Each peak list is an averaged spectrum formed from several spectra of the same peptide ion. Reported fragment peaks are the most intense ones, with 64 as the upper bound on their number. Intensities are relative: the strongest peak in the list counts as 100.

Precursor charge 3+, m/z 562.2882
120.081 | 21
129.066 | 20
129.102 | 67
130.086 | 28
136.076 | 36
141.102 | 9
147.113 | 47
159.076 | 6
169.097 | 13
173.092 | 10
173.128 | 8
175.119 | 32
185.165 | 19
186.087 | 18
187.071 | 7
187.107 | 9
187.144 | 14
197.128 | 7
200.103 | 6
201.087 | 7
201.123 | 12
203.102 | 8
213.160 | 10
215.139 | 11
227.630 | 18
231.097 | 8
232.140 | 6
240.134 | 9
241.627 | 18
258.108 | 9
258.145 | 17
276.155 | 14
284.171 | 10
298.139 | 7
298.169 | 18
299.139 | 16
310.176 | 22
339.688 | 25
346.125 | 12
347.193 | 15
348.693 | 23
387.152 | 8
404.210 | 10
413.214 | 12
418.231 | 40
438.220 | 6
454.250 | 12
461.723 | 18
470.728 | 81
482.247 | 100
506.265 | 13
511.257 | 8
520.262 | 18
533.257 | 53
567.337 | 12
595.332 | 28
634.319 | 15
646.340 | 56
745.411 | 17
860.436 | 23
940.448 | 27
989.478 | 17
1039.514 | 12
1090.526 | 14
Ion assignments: 147.113 is y1; 276.155 is y2; 347.193 is y3; 418.231 is y4; 533.257 is y5; 646.340 is y6; 745.411 is y7; 860.436 is y8; 989.478 is y9; 1090.526 is y10; 482.247 is b4; 241.627 is b4++; 595.332 is b5; 298.169 is b5++; 348.693 is b6++; 413.214 is b7++; 940.448 is b8; 470.728 is b8++; 1039.514 is b9; 520.262 is b9++; 634.319 is b11++; 129.102 is y1-H2O; 130.086 is y1-NH3; 258.145 is y2-H2O; 339.688 is b6-H2O++; 404.210 is b7-H2O++; 461.723 is b8-H2O++; 511.257 is b9-H2O++; 454.250 is a4; 567.337 is a5; 159.076 is int. N(deam)A-CO; 173.092 is int. AE-CO; 185.165 is int. VI-CO; 187.071 is int. N(deam)A; 187.144 is int. LT-CO; 197.128 is int. LT-H2O; 201.087 is int. AE; 203.102 is int. TE-CO; 213.160 is int. VI; 215.139 is int. LT; 231.097 is int. TE; 258.108 is int. N(deam)AA; 346.125 is int. TED; 387.152 is int. N(deam)AAE
Candidates:
- SRTHLTEDVIN(deam)AAEK	almost certain
Chemical formula: C70H117N21O27 | Monoisotopic mass: 1683.8428 Da | Protein match: D-3-phosphoglycerate dehydrogenase (serA, P0A9T0) | Location: 61-75 | Protein's organism: Escherichia coli | Residues the ladder does not order: S1-H4

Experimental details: organism=Escherichia coli. Fragment ions were generated by HCD.